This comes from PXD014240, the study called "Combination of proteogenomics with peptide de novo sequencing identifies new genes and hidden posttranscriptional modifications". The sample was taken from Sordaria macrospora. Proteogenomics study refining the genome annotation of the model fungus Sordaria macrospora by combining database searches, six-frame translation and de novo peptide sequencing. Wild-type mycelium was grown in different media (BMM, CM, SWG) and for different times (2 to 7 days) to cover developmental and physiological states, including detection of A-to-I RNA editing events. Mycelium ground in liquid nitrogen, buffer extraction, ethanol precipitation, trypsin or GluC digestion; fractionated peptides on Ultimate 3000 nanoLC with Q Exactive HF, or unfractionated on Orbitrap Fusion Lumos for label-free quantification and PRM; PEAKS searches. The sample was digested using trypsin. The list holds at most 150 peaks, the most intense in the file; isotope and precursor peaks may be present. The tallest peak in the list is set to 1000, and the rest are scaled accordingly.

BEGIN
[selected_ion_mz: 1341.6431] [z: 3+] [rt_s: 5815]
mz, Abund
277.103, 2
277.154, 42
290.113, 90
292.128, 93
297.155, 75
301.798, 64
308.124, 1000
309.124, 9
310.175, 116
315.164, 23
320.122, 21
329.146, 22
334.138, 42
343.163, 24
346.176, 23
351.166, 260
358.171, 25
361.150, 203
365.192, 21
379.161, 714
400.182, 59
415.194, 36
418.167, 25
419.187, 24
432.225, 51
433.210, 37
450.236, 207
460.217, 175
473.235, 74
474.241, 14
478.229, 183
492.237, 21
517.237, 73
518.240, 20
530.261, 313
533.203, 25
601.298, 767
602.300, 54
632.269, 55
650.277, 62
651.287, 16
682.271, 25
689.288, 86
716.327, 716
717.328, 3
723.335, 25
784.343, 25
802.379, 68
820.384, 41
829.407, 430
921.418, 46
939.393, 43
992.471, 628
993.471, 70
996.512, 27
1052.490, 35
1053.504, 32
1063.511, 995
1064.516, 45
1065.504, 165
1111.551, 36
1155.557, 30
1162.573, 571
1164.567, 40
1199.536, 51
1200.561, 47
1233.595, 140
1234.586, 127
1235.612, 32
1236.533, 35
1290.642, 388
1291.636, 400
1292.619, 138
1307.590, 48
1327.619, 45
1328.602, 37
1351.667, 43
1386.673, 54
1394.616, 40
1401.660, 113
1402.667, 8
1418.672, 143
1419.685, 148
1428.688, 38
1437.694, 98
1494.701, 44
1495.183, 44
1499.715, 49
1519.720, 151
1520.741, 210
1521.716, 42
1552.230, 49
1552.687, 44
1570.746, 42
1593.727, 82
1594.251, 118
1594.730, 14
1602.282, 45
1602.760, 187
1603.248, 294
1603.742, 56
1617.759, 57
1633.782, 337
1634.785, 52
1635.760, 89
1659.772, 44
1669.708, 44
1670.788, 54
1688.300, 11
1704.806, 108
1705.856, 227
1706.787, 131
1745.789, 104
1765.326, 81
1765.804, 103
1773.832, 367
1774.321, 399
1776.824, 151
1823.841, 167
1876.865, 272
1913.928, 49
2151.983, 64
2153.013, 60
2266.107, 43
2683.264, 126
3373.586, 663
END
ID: SYGAVGDGITDDTAALNHLFQTAANTQGAVAYIDAGYYK (confidence 99%)
PTMs: none
Chemical formula: C178H264N46O61
Monoisotopic mass: 4021.8970 Da
Precursor error: +2.6 ppm
Intensity explained: 68%
Bonds covered: 22 of 38
Source protein: Rhamnogalacturonase A/B/Epimerase-like pectate lyase domain-containing protein (SMACR_09111, A0A8S8ZIC8)
Measured neutral mass: 4021.907 Da
Order not fixed by the main ion series: S1-G3, G6-D7, G8-I9, D11-A15, L16-A23, Y38-K39
Explained peaks:
internal YI: 277.154
b(3)-H2O: 290.113
internal YGA: 292.128
b(3): 308.124
b(3) isotope: 309.124
y(2): 310.175
internal VGDG: 329.146
internal AVGD: 343.163
a(4): 351.166
internal TAAN: 358.171
b(4)-H2O: 361.150
internal LNH: 365.192
b(4): 379.161
internal ANTQ: 415.194
a(5): 450.236
b(5)-H2O: 460.217
y(3): 473.235
y(3) isotope: 474.241
b(5): 478.229
b(6)-H2O: 517.237
b(6)-H2O isotope: 518.240
y(4): 530.261
y(5): 601.298
y(5) isotope: 602.300
b(7)-H2O: 632.269
b(7): 650.277
b(8)-H2O: 689.288
y(6): 716.327
y(6) isotope: 717.328
b(9)-H2O: 802.379
b(9): 820.384
y(7): 829.407
b(10): 921.418
y(8): 992.471
y(8) isotope: 993.471
y(9): 1063.511
y(9) isotope: 1064.516
b(21)-NH3^2: 1065.504
y(10): 1162.573
y(11): 1233.595
y(12): 1290.642
y(12) isotope: 1291.636
b(15): 1394.616
y(13)-NH3: 1401.660
y(13)-NH3 isotope: 1402.667
y(13): 1418.672
y(13) isotope: 1419.685
y(14): 1519.720
y(30)-NH3^2: 1593.727
y(30)^2: 1602.282
y(15): 1633.782
y(15) isotope: 1634.785
y(16): 1704.806
y(25)-NH3: 2683.264
y(32): 3373.586